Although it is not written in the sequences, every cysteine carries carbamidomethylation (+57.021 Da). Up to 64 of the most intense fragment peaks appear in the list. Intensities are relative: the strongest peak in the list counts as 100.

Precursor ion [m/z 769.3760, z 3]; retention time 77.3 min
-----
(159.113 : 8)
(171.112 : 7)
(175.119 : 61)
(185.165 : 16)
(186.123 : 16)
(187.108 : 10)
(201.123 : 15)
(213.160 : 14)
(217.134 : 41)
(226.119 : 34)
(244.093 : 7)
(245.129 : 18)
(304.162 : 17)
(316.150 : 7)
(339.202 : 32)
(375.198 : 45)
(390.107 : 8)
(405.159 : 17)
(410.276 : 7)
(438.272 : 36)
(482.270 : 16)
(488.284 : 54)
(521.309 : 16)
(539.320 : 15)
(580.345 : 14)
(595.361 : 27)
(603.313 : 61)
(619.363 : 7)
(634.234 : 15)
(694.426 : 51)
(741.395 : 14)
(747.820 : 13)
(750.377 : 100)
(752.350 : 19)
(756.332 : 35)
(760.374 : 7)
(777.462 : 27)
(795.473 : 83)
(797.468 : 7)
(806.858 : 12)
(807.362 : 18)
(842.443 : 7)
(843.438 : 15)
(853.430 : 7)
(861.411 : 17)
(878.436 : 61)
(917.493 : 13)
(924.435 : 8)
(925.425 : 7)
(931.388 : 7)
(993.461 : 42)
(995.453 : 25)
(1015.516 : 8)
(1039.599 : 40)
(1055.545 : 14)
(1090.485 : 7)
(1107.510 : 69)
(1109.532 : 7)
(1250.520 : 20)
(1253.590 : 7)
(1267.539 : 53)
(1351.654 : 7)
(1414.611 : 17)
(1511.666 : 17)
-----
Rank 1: AGKPQLVTPFCNDQFDIAER
Match confidence: very high
Theoretical neutral mass: 2305.1161 Da
Mass error: -4.3 ppm
Share of listed intensity explained: 84%
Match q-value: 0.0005
Observed mass: 2305.106 Da
Residues whose order the peaks leave open: A1-Q5
Peak assignments:
y(1)	175.12
internal-LV-28	185.17
internal-GK	186.12
internal-VT	201.12
internal-LV	213.16
internal-PF-28	217.13
internal-PQ	226.12
internal-DQ	244.09
internal-PF	245.13
y(2)	304.16
b(7)-17(2+)	339.20
y(3)	375.20
internal-CND	390.11
internal-PFC	405.16
internal-PQLV	438.27
b(5)	482.27
y(4)	488.28
internal-PQLVT	539.32
b(6)	595.36
y(5)	603.31
internal-PFCND	634.23
b(7)	694.43
y(12)-17(2+)	747.82
y(6)	750.38
y(12)(2+)	756.33
b(8)-18	777.46
b(8)	795.47
y(13)(2+)	806.86
y(13)(2+)+i	807.36
y(7)-17	861.41
y(7)	878.44
y(8)	993.46
b(10)	1039.60
y(9)-17	1090.49
y(9)	1107.51
y(19)-17(2+)	1109.53
y(10)-17	1250.52
y(10)	1267.54
y(11)	1414.61
y(12)	1511.67

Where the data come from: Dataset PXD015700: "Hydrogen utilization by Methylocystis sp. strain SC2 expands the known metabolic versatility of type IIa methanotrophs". The sample was taken from Methylocystis hydrogenophila. Sample details: strain: SC2; material: cells. The sample was digested using trypsin. The instrument was Q Exactive.